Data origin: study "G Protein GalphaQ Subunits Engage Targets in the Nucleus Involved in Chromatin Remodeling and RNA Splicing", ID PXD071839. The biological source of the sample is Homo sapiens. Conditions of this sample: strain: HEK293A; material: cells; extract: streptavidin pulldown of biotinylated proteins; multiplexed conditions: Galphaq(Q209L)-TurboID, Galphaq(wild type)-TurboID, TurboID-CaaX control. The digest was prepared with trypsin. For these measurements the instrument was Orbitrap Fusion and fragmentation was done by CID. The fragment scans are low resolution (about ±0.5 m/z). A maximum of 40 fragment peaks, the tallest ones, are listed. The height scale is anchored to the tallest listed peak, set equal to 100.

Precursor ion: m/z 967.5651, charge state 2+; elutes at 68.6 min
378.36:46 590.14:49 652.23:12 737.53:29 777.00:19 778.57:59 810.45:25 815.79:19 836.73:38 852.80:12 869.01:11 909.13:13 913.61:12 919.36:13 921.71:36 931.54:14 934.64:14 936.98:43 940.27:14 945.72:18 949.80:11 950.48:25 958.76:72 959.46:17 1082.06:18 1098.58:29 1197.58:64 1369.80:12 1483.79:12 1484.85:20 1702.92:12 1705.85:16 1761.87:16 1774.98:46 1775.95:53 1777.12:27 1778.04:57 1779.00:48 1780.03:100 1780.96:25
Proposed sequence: [TMTpro]-K[TMTpro]VC[Carbamidomethyl]QGTSNK[TMTpro], probability 99%
Theoretical neutral mass: 1933.1237 Da | Error: -4.1 ppm | Intensity explained: 25% | Bond coverage: 6 of 8 | Source protein: Epidermal growth factor receptor (EGFR, P00533) | Location: 29-37 | Taxon: Homo sapiens | Neutral mass: 1933.116 Da
Marked peaks:
378.36 46 n/a
590.14 49 n/a
652.23 12 y3+
737.53 29 b1+
777.00 19 n/a
778.57 59 n/a
810.45 25 y5+
815.79 19 n/a
836.73 38 b2+
852.80 12 n/a
869.01 11 n/a
909.13 13 n/a
913.61 12 n/a
919.36 13 n/a
921.71 36 n/a
931.54 14 n/a
934.64 14 n/a
936.98 43 n/a
940.27 14 n/a
945.72 18 n/a
949.80 11 n/a
950.48 25 n/a
958.76 72 parent-H2O++
959.46 17 n/a
1082.06 18 n/a
1098.58 29 y7+
1197.58 64 y8+
1369.80 12 b7+
1483.79 12 b8+
1484.85 20 n/a
1702.92 12 n/a
1705.85 16 n/a
1761.87 16 n/a
1774.98 46 n/a
1775.95 53 n/a
1777.12 27 n/a
1778.04 57 n/a
1779.00 48 n/a
1780.03 100 n/a
1780.96 25 n/a